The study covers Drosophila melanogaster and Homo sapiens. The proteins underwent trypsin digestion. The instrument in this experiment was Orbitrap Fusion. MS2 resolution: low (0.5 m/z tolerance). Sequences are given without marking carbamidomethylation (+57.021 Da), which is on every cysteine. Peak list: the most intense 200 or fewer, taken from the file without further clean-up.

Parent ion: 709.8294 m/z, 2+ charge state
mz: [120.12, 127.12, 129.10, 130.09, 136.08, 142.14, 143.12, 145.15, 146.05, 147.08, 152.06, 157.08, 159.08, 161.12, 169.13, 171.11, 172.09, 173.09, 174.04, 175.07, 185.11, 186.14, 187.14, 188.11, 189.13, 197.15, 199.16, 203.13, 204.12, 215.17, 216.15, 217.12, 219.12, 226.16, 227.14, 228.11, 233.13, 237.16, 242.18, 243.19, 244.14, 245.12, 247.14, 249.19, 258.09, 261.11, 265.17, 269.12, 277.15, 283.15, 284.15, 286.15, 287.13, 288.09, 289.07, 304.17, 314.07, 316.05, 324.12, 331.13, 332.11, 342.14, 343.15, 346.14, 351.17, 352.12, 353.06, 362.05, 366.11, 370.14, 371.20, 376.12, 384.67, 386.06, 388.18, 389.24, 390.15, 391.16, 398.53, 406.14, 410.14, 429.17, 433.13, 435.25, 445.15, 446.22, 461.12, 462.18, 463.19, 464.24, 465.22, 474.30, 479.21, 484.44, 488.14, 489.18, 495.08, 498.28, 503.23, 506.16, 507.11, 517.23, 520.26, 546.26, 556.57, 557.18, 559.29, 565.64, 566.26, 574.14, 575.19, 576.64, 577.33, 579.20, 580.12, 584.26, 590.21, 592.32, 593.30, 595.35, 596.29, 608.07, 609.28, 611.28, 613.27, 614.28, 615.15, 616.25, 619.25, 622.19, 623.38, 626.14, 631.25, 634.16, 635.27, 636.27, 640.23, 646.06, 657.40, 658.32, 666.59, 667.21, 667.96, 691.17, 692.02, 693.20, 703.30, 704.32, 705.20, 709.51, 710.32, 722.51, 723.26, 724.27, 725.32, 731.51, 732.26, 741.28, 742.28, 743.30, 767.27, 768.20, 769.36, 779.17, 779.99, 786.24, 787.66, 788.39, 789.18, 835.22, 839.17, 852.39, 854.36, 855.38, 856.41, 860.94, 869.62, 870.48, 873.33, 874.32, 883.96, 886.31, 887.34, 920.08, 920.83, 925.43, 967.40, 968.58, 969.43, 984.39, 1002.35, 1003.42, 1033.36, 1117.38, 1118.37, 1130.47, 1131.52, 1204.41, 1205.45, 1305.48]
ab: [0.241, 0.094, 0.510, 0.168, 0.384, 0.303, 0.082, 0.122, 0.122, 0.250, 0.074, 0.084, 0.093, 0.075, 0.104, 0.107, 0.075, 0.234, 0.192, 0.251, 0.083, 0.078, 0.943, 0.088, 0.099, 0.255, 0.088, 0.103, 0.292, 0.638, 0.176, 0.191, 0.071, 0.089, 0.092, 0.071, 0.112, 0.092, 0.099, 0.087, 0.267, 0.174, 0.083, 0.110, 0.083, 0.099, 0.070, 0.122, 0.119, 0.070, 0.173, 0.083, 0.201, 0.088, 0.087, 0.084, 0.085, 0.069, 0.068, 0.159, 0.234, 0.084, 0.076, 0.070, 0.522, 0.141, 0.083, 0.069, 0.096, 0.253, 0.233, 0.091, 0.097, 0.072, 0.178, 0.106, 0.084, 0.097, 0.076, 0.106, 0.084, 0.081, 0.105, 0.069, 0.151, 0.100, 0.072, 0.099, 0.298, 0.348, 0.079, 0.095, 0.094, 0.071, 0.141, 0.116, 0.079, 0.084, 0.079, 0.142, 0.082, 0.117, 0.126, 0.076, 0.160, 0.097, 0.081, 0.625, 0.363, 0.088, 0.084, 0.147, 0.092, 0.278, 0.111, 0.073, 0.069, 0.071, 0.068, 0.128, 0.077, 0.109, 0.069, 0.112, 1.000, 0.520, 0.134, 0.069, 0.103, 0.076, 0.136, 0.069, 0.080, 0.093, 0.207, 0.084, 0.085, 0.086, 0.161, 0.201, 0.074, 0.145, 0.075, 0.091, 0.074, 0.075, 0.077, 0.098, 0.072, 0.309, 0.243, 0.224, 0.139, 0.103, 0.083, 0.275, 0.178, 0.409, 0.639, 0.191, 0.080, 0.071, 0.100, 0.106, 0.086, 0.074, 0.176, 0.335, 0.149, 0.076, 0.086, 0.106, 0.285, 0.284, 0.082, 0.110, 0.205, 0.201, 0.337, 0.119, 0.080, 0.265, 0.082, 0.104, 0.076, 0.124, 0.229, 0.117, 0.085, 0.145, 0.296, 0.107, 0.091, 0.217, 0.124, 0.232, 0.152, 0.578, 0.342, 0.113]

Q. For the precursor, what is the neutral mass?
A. It is 1417.644 Da, since (m/z − 1.00728) × 2 gives that value.

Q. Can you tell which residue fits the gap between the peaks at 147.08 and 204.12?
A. Gap 57.04: glycine (G), residue mass 57.02.

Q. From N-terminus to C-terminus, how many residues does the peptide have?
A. It has 12 residues.

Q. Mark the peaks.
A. 129.10: y1-H2O; 136.08: immonium Y; 147.08: y1; 187.14: a2; 197.15: b2-H2O; 204.12: y2; 215.17: b2; 284.15: b3-H2O; 351.17: y3; 352.12: y3 M+1; 464.24: y4; 465.22: y4 M+1; 546.26: b5; 579.20: y5; 580.12: y5 M+1; 742.28: y6; 743.30: y6 M+1; 873.33: y7; 874.32: y7 M+1; 984.39: y8-H2O; 1002.35: y8; 1003.42: y8 M+1; 1117.38: y9; 1118.37: y9 M+1; 1204.41: y10; 1205.45: y10 M+1; 1305.48: y11

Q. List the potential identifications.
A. ITSDEMYDIFGK
Match probability: 99%
Lower-ranked matches: none close

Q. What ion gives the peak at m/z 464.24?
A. That peak, m/z 464.24, is y4: the last 4 residues (IFGK), charge 1+.